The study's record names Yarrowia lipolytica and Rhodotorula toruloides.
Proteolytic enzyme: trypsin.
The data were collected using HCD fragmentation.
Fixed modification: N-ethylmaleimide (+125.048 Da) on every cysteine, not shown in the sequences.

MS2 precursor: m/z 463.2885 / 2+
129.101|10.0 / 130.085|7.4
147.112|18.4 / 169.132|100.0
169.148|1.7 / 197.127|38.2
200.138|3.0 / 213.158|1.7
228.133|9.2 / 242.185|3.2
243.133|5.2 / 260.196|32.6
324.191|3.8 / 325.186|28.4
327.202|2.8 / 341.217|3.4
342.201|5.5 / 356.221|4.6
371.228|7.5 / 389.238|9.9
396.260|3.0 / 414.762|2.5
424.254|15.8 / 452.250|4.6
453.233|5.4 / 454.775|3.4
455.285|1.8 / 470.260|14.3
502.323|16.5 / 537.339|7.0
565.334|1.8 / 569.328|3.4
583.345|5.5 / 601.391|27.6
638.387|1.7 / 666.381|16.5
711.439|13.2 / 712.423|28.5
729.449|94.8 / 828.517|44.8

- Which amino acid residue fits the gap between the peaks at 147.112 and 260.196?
  The gap is 113.084, which matches leucine or isoleucine (L/I), residue mass 113.084.

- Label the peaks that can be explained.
  - 129.101: y1-H2O
- 130.085: y1-NH3
- 147.112: y1
- 169.132: a2
- 197.127: b2
- 200.138: int(VQ-CO)
- 213.158: int(VI)
- 228.133: int(VQ)
- 242.185: y2-H2O
- 243.133: int(IE)
- 260.196: y2
- 324.191: int(VIE-H2O)
- 325.186: b3
- 327.202: int(VQV)
- 341.217: int(QVI)
- 342.201: int(VIE)
- 356.221: y6-H2O++
- 371.228: y3-H2O
- 389.238: y3
- 396.260: a4
- 414.762: y7++
- 424.254: b4
- 454.775: precursor-NH3++
- 455.285: int(VIEI)
- 470.260: int(QVIE)
- 502.323: y4
- 537.339: b5
- 601.391: y5
- 638.387: a6
- 666.381: b6
- 711.439: y6-H2O
- 712.423: y6-NH3
- 729.449: y6
- 828.517: y7

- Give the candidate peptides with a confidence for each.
  1. PVQVIEIK	0.99

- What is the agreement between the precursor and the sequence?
  The error is -2.1 ppm relative to the theoretical m/z of 463.2895.

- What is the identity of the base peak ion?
  The m/z 169.132 peak is a2, meaning the first 2 residues (PV), charge 1+, minus CO.

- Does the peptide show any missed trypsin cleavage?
  It has none.